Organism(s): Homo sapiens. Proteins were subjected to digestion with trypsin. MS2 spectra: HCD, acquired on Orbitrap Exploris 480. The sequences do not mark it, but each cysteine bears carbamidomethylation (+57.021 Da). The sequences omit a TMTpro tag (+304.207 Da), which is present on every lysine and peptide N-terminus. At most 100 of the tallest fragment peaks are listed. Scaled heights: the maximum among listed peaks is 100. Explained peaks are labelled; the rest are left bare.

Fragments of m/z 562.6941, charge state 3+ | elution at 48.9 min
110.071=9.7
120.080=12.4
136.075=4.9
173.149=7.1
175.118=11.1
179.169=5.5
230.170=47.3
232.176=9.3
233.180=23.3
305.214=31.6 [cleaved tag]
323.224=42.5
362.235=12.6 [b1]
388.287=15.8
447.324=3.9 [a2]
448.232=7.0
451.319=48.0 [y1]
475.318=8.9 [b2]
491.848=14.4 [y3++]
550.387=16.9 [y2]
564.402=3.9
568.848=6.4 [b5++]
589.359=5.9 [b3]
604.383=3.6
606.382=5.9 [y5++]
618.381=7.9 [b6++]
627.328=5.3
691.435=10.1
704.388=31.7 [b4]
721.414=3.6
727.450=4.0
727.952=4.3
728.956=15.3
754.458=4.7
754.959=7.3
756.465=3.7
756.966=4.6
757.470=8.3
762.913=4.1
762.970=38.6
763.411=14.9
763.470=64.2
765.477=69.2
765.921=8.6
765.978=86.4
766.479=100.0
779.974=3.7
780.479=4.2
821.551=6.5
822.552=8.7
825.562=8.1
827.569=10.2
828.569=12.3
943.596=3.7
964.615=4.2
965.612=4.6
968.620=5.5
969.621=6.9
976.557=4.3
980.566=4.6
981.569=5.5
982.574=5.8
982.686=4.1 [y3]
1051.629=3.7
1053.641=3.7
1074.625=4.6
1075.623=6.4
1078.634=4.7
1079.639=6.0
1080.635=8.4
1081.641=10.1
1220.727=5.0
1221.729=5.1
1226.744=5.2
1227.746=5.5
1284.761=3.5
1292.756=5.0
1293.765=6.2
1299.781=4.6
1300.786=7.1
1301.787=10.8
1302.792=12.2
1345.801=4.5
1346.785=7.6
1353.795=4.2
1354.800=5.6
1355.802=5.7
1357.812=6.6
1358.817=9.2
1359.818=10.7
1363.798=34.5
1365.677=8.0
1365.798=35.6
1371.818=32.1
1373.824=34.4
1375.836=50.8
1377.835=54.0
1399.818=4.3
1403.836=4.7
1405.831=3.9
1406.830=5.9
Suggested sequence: GLNDKVK (good, 90%)
Chemical formula: C57[13C]21H135N13[15N]6O20; Theoretical neutral mass: 1685.0657 Da; Matched intensity: 14%; Backbone bonds with an ion: 6 of 6; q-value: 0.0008; Order taken from the database: none